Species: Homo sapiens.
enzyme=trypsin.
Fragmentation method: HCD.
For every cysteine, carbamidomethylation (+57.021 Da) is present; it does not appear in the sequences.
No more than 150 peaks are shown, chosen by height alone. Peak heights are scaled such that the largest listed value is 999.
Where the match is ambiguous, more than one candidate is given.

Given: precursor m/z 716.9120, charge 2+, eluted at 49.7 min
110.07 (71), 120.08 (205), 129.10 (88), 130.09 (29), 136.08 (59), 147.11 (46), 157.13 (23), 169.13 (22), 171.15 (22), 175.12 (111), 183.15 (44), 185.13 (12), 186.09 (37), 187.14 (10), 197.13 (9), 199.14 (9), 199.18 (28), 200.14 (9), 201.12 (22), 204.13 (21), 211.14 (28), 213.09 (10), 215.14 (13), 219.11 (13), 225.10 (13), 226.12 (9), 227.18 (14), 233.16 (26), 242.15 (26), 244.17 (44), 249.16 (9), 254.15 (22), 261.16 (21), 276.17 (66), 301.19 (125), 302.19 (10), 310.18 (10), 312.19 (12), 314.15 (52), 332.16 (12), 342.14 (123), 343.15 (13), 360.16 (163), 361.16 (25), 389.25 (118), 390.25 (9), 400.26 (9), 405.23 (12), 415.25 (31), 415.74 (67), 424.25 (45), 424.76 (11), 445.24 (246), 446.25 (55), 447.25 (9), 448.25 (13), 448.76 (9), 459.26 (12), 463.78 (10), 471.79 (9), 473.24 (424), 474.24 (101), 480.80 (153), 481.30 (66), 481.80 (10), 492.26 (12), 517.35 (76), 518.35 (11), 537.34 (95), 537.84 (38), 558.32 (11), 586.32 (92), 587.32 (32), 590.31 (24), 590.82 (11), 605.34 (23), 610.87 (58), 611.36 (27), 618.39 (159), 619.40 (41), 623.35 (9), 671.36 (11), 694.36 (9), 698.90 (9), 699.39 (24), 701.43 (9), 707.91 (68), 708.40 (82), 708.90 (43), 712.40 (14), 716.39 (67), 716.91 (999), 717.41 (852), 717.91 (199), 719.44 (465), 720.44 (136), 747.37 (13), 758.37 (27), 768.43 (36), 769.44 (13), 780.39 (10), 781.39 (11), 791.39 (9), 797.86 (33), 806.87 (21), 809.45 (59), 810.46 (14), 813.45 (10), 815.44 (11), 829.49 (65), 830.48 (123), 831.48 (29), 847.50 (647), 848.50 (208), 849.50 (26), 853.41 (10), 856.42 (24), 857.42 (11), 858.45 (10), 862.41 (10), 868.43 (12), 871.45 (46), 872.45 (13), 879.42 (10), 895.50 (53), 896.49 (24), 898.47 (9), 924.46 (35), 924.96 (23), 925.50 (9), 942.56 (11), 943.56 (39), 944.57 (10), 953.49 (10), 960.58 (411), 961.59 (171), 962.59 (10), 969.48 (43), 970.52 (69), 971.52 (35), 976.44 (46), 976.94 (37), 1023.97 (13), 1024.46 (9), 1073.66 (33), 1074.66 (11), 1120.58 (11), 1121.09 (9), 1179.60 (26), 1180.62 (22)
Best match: [-17.0265]-QTFLLQTTKLTR
ID confidence: near certain
Modified residues: cyclisation to pyroglutamate on the N-terminus; Elemental formula: C65H109N17O19; Monoisotopic mass: 1431.8086 Da; Organism: Homo sapiens; Residues whose order the peaks leave open: Q1-T2
Annotated peaks: 175.12: y1, 276.17: y2, 389.25: y3, 517.35: y4, 618.39: y5, 719.44: y6, 847.50: y7, 424.25: y7++, 960.58: y8, 480.80: y8++, 1073.66: y9, 537.34: y9++, 610.87: y10++, 213.09: b2, 360.16: b3, 473.24: b4, 586.32: b5, 701.43: y6-H2O, 829.49: y7-H2O, 830.48: y7-NH3, 415.25: y7-H2O++, 415.74: y7-NH3++, 943.56: y8-NH3, 471.79: y8-H2O++, 342.14: b3-H2O, 898.47: b8-H2O, 332.16: a3, 445.24: a4, 558.32: a5, 707.91: precursor-H2O++, 708.40: precursor-NH3++, 716.91: precursor++, 187.14: internal-LT-CO, 197.13: internal-LT-H2O, 199.18: internal-LL-CO, 215.14: internal-LT, 227.18: internal-LL, 233.16: internal-FL-CO, 242.15: internal-LQ, 261.16: internal-FL, 459.26: internal-QTTK, 120.08: immonium F, 343.15: b3-H2O isotope, 361.16: b3 isotope, 390.25: y3 isotope, 424.76: y7++ isotope, 446.25: a4 isotope, 447.25: a4 2nd isotope, 474.24: b4 isotope, 481.30: y8++ isotope, 481.80: y8++ 2nd isotope, 518.35: y4 isotope, 537.84: y9++ isotope, 587.32: b5 isotope, 619.40: y5 isotope, 708.90: precursor-NH3++ isotope, 717.41: precursor++ isotope, 717.91: precursor++ 2nd isotope, 720.44: y6 isotope, 831.48: y7-NH3 isotope, 848.50: y7 isotope, 849.50: y7 2nd isotope, 961.59: y8 isotope, 962.59: y8 2nd isotope, 1074.66: y9 isotope